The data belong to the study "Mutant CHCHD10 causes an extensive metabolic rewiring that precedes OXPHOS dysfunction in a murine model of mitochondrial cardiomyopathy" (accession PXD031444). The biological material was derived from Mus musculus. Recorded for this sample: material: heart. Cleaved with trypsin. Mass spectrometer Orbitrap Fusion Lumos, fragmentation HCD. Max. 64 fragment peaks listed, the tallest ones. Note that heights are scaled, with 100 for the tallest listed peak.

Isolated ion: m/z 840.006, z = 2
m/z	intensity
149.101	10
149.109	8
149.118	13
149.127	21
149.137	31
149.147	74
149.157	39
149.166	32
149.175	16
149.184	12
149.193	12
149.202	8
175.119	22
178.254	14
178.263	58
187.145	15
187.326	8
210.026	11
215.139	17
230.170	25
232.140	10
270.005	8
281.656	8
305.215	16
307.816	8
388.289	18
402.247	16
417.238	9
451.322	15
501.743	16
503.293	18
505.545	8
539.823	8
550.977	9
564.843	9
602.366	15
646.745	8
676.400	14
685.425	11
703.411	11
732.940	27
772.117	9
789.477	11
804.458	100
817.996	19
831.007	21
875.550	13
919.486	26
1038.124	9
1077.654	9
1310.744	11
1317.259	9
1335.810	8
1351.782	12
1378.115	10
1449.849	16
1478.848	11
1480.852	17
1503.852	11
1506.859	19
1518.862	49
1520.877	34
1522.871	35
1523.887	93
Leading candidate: TLLK(tmtpro)DTTVTGLGR, probability 99%
PTMs: a TMTpro tag on K4 | Chemical formula: C67[13C]7H132N18[15N]2O23 | Theoretical neutral mass: 1677.9950 Da | Share of listed intensity explained: 30%
Annotation:
| m/z | ion |
|---|---|
| 175.12 | y(1) |
| 232.14 | y(2) |
| 402.25 | y(4) |
| 503.29 | y(5) |
| 602.37 | y(6) |
| 703.41 | y(7) |
| 804.46 | y(8) |
| 919.49 | y(9) |
| 1351.78 | y(10) |
| 676.40 | y(10) 2+ |
| 732.94 | y(11) 2+ |
| 789.48 | y(12) 2+ |
| 215.14 | b(2) |
| 875.55 | b(5) |
| 1077.65 | b(7) |
| 187.15 | a(2) |
| 831.01 | prec-H2O 2+ |
| 305.22 | whole tag |